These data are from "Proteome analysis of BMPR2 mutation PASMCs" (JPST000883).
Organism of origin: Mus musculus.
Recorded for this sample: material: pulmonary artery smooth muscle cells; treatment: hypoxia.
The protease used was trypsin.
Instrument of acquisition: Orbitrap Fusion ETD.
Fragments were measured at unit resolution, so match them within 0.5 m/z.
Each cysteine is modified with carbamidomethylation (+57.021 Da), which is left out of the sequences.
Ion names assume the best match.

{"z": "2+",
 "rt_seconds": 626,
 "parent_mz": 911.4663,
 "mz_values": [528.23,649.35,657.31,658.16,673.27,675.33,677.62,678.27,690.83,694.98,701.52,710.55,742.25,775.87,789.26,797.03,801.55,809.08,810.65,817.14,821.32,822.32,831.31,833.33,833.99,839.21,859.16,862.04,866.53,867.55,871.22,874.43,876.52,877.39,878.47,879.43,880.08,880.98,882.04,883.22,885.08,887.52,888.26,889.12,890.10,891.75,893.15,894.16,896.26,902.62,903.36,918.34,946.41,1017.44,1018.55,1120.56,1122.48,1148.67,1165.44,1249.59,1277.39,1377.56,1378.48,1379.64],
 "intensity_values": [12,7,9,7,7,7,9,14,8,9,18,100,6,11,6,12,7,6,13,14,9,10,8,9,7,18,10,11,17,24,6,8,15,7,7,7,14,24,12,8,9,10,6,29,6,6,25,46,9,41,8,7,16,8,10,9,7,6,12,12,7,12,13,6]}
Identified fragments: b5 (649.35); a7 (789.26); b7 (817.14); y15^2+ (862.04); y8 (876.52); y8 isotope (877.39); precursor-H2O^2+ (902.62); a8 (918.34); b8 (946.41)
Proposed sequence: VEFWSPAERTGTGTKR
Estimated confidence: 90%
Chemical formula: C80H124N24O25
Share of listed intensity explained: 15%
Backbone bonds with an ion: 4 of 15
Protein's organism: Mus musculus
Neutral mass: 1820.918 Da
Order not shown by the fragments: E2-S5, P6-A7, R9-R16